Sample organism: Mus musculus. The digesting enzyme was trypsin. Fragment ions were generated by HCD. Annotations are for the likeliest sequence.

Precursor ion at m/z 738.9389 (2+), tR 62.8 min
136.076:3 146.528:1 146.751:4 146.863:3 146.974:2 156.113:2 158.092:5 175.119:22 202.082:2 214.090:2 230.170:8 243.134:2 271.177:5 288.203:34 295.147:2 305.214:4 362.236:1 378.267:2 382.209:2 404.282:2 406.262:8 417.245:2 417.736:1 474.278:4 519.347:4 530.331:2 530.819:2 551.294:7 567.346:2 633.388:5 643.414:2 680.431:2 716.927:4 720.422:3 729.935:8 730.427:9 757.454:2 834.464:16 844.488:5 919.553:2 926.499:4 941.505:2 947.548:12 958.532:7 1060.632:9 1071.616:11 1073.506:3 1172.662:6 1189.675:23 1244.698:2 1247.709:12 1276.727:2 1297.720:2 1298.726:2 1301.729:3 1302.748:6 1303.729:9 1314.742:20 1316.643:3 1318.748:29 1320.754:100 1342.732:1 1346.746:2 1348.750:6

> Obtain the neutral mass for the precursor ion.
By the relation M = (m/z − 1.00728) × 2, M is 1475.863 Da.

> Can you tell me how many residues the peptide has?
It contains 10 residues.

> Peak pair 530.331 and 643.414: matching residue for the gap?
The observed gap, 113.083, agrees with the residue mass of leucine or isoleucine (L/I), 113.084.

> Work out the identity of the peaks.
| m/z | ion |
|---|---|
| 175.119 | y(1) +R |
| 288.203 | y(2) +I |
| 417.245 | y(3) +E |
| 530.331 | y(4) +L |
| 643.414 | y(5) +L |
| 757.454 | y(6) +N |
| 844.488 | y(7) +S |
| 958.532 | y(8) +N |
| 1071.616 | y(9) +L |
| 406.262 | b(1) +[+304.2071]-T |
| 519.347 | b(2) +L |
| 633.388 | b(3) +N |
| 720.422 | b(4) +S |
| 834.464 | b(5) +N |
| 947.548 | b(6) +L |
| 1060.632 | b(7) +L |
| 1189.675 | b(8) +E |
| 1302.748 | b(9) +I |
| 158.092 | y(1)-NH3 |
| 271.177 | y(2)-NH3 |
| 941.505 | y(8)-NH3 |
| 378.267 | a(1) |
| 919.553 | a(6) |
| 729.935 | p-H2O++ |
| 730.427 | p-NH3++ |
| 202.082 | int. NS |
| 243.134 | int. LE |
| 305.214 | tag ion |

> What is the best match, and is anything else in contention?
[+304.2071]-TLNSNLLEIR (99%)